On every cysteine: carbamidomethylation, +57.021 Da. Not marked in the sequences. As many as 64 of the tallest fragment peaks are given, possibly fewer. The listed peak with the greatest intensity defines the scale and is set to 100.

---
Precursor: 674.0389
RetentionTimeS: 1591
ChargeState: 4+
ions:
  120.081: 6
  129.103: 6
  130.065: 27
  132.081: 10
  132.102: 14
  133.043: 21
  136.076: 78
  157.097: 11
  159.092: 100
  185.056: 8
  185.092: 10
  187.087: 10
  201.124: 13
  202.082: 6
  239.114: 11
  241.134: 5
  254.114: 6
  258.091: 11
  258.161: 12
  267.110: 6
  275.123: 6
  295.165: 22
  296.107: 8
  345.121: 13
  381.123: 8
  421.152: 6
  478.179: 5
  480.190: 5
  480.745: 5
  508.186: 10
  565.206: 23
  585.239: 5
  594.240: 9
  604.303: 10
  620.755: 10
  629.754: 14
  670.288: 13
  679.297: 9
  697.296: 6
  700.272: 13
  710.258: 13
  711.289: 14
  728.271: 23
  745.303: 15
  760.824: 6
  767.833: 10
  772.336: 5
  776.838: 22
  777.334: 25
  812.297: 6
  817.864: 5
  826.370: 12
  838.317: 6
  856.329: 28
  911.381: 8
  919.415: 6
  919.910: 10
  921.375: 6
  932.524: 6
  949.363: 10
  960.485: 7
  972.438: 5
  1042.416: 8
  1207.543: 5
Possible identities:
1) SPCYGYQWVSEEHEEAHHTAYL (98%)
Elemental formula: C120H161N31O39S
Calculated mass: 2692.1289 Da
Mass error: -0.9 ppm
Share of listed intensity explained: 66%
Bonds covered: 12 of 21
Protein: Alpha-2-macroglobulin (A2M, P01023)
Neutral mass: 2692.126 Da
Termini: one end was not made by the enzyme
Stretches of unproven order: S1-P2, S10-E12, H13-H17, H18-A20
Fragment assignments: {"imm W": 159.092, "imm Y": 136.076, "b7": 856.329, "y13++ 13C": 777.334, "b6": 728.271, "b5": 565.206, "y2": 295.165, "y13++": 776.838, "imm C(cam)": 133.043, "y1": 132.102, "a6": 700.272, "b3": 345.121, "b6-H2O": 710.258, "y14++": 826.370, "internal PC": 258.091, "internal HT": 239.114, "a2": 157.097, "y15++ 13C": 919.910, "b2": 185.092, "b4": 508.186, "y13-H2O++": 767.833, "y5": 604.303, "internal CYG": 381.123, "b8": 1042.416, "internal HH": 275.123, "b7-H2O": 838.317, "internal EH": 267.110, "internal PCY": 421.152, "y15++": 919.415, "y10": 1207.543, "a4": 480.190, "internal PCYG": 478.179}

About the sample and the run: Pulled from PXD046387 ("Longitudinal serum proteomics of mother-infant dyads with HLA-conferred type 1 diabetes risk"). Taxon: Homo sapiens. Sample details: material: cord blood serum; clinical group: HLA-conferred type 1 diabetes risk; time: birth. Digested with trypsin. Measured on Q Exactive HF (HCD).